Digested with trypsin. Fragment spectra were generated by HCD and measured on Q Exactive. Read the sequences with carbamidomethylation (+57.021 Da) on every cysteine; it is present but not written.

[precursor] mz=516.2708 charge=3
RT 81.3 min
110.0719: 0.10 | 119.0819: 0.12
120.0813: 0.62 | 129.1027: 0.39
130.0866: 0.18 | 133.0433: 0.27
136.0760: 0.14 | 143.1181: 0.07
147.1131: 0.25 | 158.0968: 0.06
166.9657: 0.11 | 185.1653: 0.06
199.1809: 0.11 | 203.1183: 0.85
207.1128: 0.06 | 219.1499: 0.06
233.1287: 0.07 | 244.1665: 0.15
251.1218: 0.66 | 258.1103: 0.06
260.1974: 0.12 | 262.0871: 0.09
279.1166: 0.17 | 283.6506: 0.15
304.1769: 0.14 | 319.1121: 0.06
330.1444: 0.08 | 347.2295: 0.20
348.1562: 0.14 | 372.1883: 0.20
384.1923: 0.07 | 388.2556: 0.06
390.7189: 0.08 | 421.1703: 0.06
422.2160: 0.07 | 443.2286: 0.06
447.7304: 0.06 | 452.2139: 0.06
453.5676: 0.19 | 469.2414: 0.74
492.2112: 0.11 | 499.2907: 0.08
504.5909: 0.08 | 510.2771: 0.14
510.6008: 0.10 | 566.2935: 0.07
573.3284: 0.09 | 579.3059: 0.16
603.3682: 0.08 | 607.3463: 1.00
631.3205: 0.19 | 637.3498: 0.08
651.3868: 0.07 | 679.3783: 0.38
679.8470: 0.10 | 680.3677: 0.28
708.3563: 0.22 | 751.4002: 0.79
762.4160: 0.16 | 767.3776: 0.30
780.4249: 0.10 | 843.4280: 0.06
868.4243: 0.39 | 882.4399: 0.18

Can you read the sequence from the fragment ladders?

At charge 3+, a precursor m/z of 516.2708 gives a neutral mass of 1545.791 Da.

y series, read from the C-terminus, beginning at water plus a proton (19.018):
y1 147.1131: +128.0953 = K
y2 260.1974: +113.0843 = L/I
y3 347.2295: +87.0321 = S
y5 607.3463: +260.1168 = a gap that could be L/I + M(+15.99), or P + Y
y6 767.3776: +160.0313 = C(+57.02)
y7 868.4243: +101.0467 = T
Step from the last y ion to MH+: 678.37 = a gap, left open

In the b series, reading runs from the N-terminus and begins at a proton (1.007):
b? 372.1883: +371.1810 = a gap, left open
b? 469.2414: +97.0531 = P
b? 566.2935: +97.0521 = P
b? 679.3783: +113.0848 = L/I
b? 780.4249: +101.0466 = T

Result: <gap 371.1810>PPLTC<gap 260.1168>SLK, incomplete where a mass is shown. Any L could be I.

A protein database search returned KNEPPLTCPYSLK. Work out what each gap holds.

371.1810 Da is KNE, whose residues add up to 371.180.
260.1168 Da is PY, whose residues add up to 260.116.
Its calculated mass is 1545.786 Da, and the precursor gives 1545.791.

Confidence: 99%
Explained peaks: y5 = 607.3463, b4 = 469.2414, y1-H2O = 129.1027, y7 = 868.4243, b6 = 679.3783, y6 = 767.3776, C(cam) immonium = 133.0433, y1 = 147.1131, b3 = 372.1883, y3 = 347.2295, y1-NH3 = 130.0866, y10-H2O++ = 579.3059, b7-H2O = 762.4160, b5++ = 283.6506, Y immonium = 136.0760, int(PYS) = 348.1562, y5++ = 304.1769, y2 = 260.1974, b7 = 780.4249, int(TC) = 262.0871, int(PYS-H2O) = 330.1444, b7++ = 390.7189, b5 = 566.2935, y6++ = 384.1923, a6 = 651.3868, b4-NH3 = 452.2139